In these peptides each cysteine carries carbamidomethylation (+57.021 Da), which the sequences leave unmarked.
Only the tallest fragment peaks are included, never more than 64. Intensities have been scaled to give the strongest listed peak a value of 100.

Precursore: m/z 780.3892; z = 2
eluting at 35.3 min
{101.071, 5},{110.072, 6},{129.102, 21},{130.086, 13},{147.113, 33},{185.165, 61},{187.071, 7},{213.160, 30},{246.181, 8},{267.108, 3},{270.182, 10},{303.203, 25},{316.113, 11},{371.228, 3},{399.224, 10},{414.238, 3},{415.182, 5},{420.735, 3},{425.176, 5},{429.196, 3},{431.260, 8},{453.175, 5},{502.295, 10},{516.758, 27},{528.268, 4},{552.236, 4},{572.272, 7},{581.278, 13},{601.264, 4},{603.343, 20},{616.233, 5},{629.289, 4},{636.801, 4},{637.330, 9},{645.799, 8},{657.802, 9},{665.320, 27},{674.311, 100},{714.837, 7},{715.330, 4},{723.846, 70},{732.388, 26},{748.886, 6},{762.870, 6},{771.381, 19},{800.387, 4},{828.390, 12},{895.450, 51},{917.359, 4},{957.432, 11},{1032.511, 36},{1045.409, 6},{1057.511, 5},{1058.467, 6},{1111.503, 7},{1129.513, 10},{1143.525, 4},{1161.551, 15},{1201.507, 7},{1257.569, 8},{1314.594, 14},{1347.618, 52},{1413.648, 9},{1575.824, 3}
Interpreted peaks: 147.113 is y1 +K; 246.181 is y2 +V; 303.203 is y3 +G; 431.260 is y4 +Q; 502.295 is y5 +A; 603.343 is y6 +T; 732.388 is y7 +E; 895.450 is y8 +Y; 1032.511 is y9 +H; 516.758 is y9^2; 1161.551 is y10 +E; 581.278 is y10^2; 645.799 is y11^2 +E; 1347.618 is y12 +G; 674.311 is y12^2; 723.846 is y13^2 +V; 213.160 is b2 +IV; 270.182 is b3 +G; 399.224 is b4 +E; 528.268 is b5 +E; 665.320 is b6 +H; 828.390 is b7 +Y; 957.432 is b8 +E; 1058.467 is b9 +T; 1129.513 is b10 +A; 1257.569 is b11 +Q; 629.289 is b11^2; 1314.594 is b12 +G; 657.802 is b12^2; 1413.648 is b13 +V; 129.102 is y1-H2O; 130.086 is y1-NH3; 414.238 is y4-NH3; 572.272 is y10-H2O^2; 636.801 is y11-H2O^2; 714.837 is y13-H2O^2; 715.330 is y13-NH3^2; 1111.503 is b10-H2O; 185.165 is a2; 371.228 is a4; 637.330 is a6; 800.387 is a7; 771.381 is p-H2O^2; 187.071 is int. GE; 267.108 is int. EH; 316.113 is int. GEE; 415.182 is int. VGEE; 453.175 is int. GEEH; 101.071 is immonium Q; 110.072 is immonium H
Peptide candidates: {"IVGEEHYETAQGVK": "99%"}
Chemical formula: C68H106N18O24; Calculated mass: 1558.7627 Da; Matched intensity: 93%; Source protein: ATP synthase subunit beta, chloroplastic (atpB, P06284); Protein positions: 377-390; Species: Marchantia polymorpha; Termini: one end was not made by the enzyme

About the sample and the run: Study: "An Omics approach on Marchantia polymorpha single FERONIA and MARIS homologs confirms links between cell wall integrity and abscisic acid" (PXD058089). Organism of origin: Marchantia polymorpha. Sample conditions: run type: fraction series; material: thallus with rhizoids; pooled conditions: Tak-1, Tak-2, Mpfer-1, Mpmri-1; extract: strong cation exchange fractionation; fraction: SCX fraction 7. The sample was digested using trypsin. Precursors were fragmented using HCD; instrument: Q Exactive Plus.